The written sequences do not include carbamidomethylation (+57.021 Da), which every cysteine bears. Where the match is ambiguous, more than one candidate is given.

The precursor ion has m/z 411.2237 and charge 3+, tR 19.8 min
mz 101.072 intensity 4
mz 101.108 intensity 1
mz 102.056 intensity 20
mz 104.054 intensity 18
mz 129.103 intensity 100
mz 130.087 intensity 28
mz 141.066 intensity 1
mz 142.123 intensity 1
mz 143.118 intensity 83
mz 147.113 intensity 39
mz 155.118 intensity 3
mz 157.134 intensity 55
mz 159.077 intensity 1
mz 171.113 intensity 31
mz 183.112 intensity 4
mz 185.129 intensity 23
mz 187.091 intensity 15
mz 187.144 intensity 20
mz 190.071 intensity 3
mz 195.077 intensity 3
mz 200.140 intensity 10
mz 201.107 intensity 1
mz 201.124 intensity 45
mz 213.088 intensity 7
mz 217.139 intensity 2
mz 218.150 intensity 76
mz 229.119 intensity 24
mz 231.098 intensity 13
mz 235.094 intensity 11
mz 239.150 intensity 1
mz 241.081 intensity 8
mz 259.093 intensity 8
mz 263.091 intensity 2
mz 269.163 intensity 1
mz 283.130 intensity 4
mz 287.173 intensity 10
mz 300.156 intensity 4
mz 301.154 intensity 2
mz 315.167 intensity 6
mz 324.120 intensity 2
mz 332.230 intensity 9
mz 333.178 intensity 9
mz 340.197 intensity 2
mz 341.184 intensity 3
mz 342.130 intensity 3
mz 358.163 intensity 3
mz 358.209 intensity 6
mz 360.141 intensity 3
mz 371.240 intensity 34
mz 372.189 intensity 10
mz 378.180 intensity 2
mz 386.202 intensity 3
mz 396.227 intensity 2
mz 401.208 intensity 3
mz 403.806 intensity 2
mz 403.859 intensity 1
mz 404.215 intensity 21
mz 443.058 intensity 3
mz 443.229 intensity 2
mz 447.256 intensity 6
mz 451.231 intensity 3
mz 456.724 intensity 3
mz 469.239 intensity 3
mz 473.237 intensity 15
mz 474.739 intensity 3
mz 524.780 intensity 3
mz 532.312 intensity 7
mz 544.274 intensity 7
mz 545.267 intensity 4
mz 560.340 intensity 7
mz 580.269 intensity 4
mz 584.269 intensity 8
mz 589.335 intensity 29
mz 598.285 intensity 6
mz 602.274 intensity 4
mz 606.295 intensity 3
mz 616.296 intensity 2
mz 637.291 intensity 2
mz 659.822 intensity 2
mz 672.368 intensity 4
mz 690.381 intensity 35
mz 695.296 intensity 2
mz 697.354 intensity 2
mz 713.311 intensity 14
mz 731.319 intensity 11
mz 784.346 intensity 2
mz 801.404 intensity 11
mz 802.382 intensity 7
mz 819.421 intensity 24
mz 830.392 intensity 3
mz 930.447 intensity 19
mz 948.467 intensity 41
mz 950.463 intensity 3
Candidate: LAVEETGKADAK, probability 0.99
Formula: C52H90N14O20; Precursor error: +3.0 ppm; Explained intensity: 74%; Backbone bonds with an ion: 10 of 11; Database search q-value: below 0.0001; Observed mass: 1230.649 Da; Residues whose order the peaks leave open: L1-A2
Annotated peaks: K immonium = 101.108, E immonium = 102.056, y1-H2O = 129.103, y1-NH3 = 130.087, TG-H2O internal = 141.066, AV-CO internal = 143.118, y1 = 147.113, a2 = 157.134, TG internal = 159.077, AV internal = 171.113, b2 = 185.129, y2-H2O = 200.140, y2-NH3 = 201.124, ET-H2O internal = 213.088, y2 = 218.150, VE internal = 229.119, ET internal = 231.098, EE-H2O internal = 241.081, EE internal = 259.093, TGK-H2O internal = 269.163, TGK internal = 287.173, AVE internal = 300.156, y3-H2O = 315.167, y3 = 333.178, EET-H2O internal = 342.130, VEE internal = 358.163, TGKA internal = 358.209, EET internal = 360.141, GKAD internal = 372.189, y4-H2O = 386.202, y8-H2O²⁺ = 401.208, y4 = 404.215, y9²⁺ = 474.739, y5 = 532.312, y6 = 589.335, y7-H2O = 672.368, y7 = 690.381, y8 = 819.421, y9-H2O = 930.447, y9 = 948.467

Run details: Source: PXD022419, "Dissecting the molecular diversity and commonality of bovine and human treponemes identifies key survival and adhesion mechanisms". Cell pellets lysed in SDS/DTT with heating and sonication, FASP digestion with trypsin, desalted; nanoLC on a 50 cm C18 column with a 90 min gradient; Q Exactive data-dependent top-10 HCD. Sample details: material: cell pellet. Digest: trypsin. Mass spectrometer: Q Exactive.